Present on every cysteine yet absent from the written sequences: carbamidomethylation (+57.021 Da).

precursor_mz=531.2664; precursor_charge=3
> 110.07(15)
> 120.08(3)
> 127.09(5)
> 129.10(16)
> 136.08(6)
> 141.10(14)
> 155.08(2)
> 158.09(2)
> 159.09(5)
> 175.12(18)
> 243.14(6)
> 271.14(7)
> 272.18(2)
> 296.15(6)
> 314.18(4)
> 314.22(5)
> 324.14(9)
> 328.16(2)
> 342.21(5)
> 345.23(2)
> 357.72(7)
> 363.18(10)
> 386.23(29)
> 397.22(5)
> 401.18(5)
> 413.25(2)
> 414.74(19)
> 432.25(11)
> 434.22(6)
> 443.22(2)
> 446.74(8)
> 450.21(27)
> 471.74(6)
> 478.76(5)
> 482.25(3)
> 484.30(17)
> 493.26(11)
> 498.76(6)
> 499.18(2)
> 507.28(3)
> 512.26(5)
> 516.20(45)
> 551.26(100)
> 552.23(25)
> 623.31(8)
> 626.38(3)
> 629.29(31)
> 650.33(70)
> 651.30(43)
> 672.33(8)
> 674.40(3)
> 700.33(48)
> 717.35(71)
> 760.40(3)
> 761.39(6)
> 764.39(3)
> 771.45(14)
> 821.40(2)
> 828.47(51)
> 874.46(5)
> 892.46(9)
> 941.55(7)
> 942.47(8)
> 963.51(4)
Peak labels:
  551.26 y5
  650.33 y6
  700.33 b6
  516.20 b4
  629.29 b5
  450.21 y4
  175.12 y1
  363.18 y3
  892.46 y7
  942.47 b7
  672.33 a6
  446.74 y7^2+
  471.74 b7^2+
  314.22 internal-K[+114.0429]V-28
  874.46 y7-18
  512.26 b8-18^2+
  342.21 internal-K[+114.0429]V
  401.18 b3
  963.51 y8
  314.18 internal-AK[+114.0429]
  482.25 y8^2+
  158.09 y1-17
  499.18 b4-17
  413.25 internal-AK[+114.0429]V
Proposed peptides:
1. REDDIAK[+114.0429]VTSGMR: 0.99
Modifications: a diglycine remnant of ubiquitin on K7 | Molecular formula: C63H110N22O24S | Matched intensity: 49% | Bond coverage: 9 of 12 | Protein: Xanthine dehydrogenase/oxidase (Xdh, Q00519) | Residues: 429-441 | Taxon: Mus musculus | Order not shown by the fragments: R1-D3, G11-M12

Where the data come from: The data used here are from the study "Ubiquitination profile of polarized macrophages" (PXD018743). Organism(s): Mus musculus. Recorded for this sample: material: macrophages; treatment: lipopolysaccharide; extract: K-ε-GG ubiquitin remnant peptide enrichment. Proteins were cut into peptides with trypsin. Acquisition details: instrument Q Exactive, fragmentation HCD.